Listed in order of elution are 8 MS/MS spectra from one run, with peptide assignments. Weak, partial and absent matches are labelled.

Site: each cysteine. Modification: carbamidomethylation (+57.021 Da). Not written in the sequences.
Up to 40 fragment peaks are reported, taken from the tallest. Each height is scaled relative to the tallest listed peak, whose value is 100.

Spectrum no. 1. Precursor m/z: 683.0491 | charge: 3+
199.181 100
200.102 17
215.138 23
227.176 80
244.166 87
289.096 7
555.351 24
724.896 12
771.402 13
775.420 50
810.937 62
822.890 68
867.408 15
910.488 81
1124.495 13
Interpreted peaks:
mz,ion
244.166,y2+
555.351,y5+
724.896,y14++
775.420,y15++
810.937,y16++
910.488,y18++
227.176,b2+
199.181,a2+
200.102,int AQ
215.138,int IT
Top candidate: LLAQATSDGKGHAQLPITPK via the M+1 peak
Estimated confidence: probable, 85%
Also possible: LLAQASTDGKGHAQLPITPK via the M+1 peak (outside chance, 5%)
Different peptides fit this precursor.
Calculated monoisotopic mass: 2045.1269 Da

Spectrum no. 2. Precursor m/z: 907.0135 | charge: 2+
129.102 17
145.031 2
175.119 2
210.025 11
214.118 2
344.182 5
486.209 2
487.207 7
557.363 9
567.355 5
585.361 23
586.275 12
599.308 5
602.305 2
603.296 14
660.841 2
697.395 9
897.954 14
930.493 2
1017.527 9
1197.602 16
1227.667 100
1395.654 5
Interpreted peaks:
mz,ion
175.119,y1+
930.493,y9+
1017.527,y10+
1227.667,y12+
585.361,b5+
697.395,y6-H2O+
567.355,b5-H2O+
557.363,a5+
344.182,int LTE
Top candidate: KLTELPISGASEAVLQR via the M+1 peak
Estimated confidence: probable, 90%
Calculated monoisotopic mass: 1811.0153 Da

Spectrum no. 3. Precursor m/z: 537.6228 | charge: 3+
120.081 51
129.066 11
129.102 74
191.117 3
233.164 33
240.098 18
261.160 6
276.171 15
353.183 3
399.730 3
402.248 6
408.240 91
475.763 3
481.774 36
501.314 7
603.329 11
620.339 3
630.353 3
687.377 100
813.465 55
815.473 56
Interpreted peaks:
mz,ion
603.329,y5+
813.465,y7+
475.763,y8++
620.339,y11++
240.098,b2-H2O+
353.183,b3-H2O+
120.081,immonium F
Top candidate: EQLAAFHPLPVTMR via the M+1 peak
Estimated confidence: probable, 90%
Calculated monoisotopic mass: 1608.8446 Da

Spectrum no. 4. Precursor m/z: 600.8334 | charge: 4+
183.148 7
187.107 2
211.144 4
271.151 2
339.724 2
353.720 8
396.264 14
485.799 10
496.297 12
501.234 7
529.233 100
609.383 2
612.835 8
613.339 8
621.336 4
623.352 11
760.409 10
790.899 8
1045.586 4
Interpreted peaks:
mz,ion
623.352,y5+
760.409,y6+
1045.586,y9+
790.899,y14++
271.151,b2+
496.297,b4+
353.720,b6++
621.336,b11++
Top candidate: RNPKPLIGYSDITALHTAIYR via the M+1 peak
Estimated confidence: probable, 90%
Calculated monoisotopic mass: 2398.3121 Da

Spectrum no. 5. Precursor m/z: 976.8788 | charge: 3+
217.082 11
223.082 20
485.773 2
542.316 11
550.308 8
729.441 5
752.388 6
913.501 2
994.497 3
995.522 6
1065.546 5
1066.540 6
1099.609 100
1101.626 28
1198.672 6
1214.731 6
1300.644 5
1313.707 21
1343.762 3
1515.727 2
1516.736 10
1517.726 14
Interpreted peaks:
mz,ion
1099.609,y10+
550.308,y10++
1198.672,y11+
1313.707,y12+
729.441,b6+
1101.626,b10+
1214.731,b11+
1343.762,b12+
485.773,b9-H2O++
542.316,b10-H2O++
Top candidate: RFNVLVASTIIETGIDVPSANTIVIER via the M+1 peak
Estimated confidence: probable, 90%
Calculated monoisotopic mass: 2926.6128 Da

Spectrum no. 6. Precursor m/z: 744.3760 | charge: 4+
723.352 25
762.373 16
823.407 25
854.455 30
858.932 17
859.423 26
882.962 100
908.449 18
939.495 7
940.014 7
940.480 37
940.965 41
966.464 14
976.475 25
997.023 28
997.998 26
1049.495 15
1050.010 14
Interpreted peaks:
mz,ion
723.352,y11++
823.407,y13++
858.932,y14++
1049.495,y17++
762.373,b7+
Top candidate: HQGGPVWLFAYASLIWRPECNSVER via the M+2 peak
Estimated confidence: uncertain, 60%
Also possible: other (uncertain, 40%)

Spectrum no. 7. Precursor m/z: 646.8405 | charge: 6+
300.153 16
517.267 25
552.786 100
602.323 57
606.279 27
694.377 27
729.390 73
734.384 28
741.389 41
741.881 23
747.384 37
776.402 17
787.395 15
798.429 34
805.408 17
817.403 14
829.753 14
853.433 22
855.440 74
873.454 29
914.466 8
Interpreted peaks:
mz,ion
606.279,y5+
734.384,y6+
805.408,y7+
517.267,y9++
552.786,y10++
602.323,y11++
694.377,y13++
873.454,b15++
829.753,b22+++
853.433,b23+++
787.395,y7-H2O+
300.153,int EGL
Top candidate: CRPEGLEGLLHQLELKPDAAMQALVAEVAKEQSSR via the M+2 peak
Estimated confidence: probable, 90%
Calculated monoisotopic mass: 3872.9877 Da

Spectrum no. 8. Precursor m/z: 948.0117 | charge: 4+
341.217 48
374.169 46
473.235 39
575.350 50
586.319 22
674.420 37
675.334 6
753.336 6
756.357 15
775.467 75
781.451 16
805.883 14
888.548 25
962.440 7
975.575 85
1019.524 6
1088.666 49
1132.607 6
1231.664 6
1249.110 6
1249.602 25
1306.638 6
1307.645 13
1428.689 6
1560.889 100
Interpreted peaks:
mz,ion
575.350,y5+
674.420,y6+
775.467,y7+
888.548,y8+
975.575,y9+
1088.666,y10+
1560.889,y14+
341.217,b3+
675.334,b6+
1428.689,b13+
374.169,int PFE
473.235,int PFEV
586.319,int PFEVL
Top candidate: NLIGYNPEENANVTVLDLSGIPFEVLSITVSLISR via the M+2 peak
Estimated confidence: probable, 85%
Also possible: other (outside chance, 15%)
Calculated monoisotopic mass: 3786.0091 Da

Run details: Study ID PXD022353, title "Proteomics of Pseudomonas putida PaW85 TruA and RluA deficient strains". Sampled organism(s): Pseudomonas putida KT2440. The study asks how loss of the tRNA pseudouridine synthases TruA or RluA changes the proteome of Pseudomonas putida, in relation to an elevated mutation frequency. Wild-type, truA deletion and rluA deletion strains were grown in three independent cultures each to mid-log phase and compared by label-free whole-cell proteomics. Sample details: strain: PaW85 (KT2440 isogenic); material: whole cells; genotype: wild type; medium: M9 glucose + casamino acids; time: mid-log phase. Enzymatic digestion was performed using trypsin. These spectra were measured on LTQ Orbitrap XL.